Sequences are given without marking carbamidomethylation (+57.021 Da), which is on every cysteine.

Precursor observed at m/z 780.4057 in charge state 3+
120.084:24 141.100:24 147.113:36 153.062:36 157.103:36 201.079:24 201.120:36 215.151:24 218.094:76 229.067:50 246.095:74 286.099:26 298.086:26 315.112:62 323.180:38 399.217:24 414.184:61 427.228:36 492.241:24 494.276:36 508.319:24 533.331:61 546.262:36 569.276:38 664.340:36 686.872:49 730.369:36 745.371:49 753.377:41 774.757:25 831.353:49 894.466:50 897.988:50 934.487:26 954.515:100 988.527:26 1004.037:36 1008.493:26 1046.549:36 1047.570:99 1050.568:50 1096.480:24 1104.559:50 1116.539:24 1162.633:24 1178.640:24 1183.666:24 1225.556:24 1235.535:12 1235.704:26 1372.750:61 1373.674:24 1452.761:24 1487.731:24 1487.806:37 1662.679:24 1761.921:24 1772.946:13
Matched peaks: y1 at 147.11 | a2 at 218.09 | b2-NH3 at 229.07 | b2 at 246.10 | b3-H2O at 315.11 | b4-H2O at 414.18 | y5 at 533.33 | y13²⁺ at 686.87 | b14-H2O²⁺ at 730.37 | b7 at 753.38 | y17²⁺ at 897.99 | y18²⁺ at 954.52 | y19²⁺ at 1004.04 | y20²⁺ at 1047.57 | y10 at 1050.57 | y21-NH3²⁺ at 1104.56 | y11 at 1178.64 | y12 at 1235.70 | y13 at 1372.75
Sequences that fit:
#1 NMSVIAHVDHGKSTLTDSLVSK 0.99
Calculated mass: 2338.1951 Da | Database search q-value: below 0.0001 | Observed mass: 2338.195 Da

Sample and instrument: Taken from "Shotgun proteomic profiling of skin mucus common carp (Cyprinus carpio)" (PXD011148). Sampled organism(s): Cyprinus carpio. The sample: material: skin mucus; treatment: Ichthyophthirius multifiliis exposure by cohabitation; time: 9 days post-exposure; group: exposed 9 days. The proteins had been digested by trypsin. Recorded on TripleTOF 5600.